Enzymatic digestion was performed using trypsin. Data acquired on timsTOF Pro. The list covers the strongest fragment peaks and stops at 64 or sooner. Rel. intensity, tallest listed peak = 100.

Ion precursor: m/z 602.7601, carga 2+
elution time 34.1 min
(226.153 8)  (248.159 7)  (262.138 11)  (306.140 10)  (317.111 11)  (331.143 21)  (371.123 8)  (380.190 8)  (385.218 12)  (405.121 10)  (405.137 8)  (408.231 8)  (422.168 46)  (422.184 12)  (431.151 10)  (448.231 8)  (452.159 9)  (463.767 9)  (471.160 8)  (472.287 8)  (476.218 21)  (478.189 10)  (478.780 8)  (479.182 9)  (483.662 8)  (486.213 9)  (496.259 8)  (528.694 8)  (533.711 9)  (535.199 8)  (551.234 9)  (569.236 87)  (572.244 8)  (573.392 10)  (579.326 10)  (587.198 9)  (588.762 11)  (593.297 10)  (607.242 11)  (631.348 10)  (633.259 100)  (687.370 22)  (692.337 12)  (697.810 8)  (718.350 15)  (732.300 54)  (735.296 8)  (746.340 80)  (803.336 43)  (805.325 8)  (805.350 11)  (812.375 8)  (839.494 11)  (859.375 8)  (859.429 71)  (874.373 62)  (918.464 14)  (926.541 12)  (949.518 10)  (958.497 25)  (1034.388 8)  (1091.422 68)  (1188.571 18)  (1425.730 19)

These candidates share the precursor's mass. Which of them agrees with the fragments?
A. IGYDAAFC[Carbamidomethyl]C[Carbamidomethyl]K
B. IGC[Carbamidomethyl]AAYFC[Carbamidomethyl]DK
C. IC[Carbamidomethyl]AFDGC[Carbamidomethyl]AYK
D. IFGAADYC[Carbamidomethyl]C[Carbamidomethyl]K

B, which is IGC[Carbamidomethyl]AAYFC[Carbamidomethyl]DK. The counts of b and y ions that match are 2 for A, 8 for B, 1 for C and 1 for D.

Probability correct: 0.99
Identified fragments:
262.14	y2
331.14	b3
405.14	y3-NH3
422.17	y3
569.24	y4
732.30	y5
803.34	y6
874.37	y7
1091.42	y9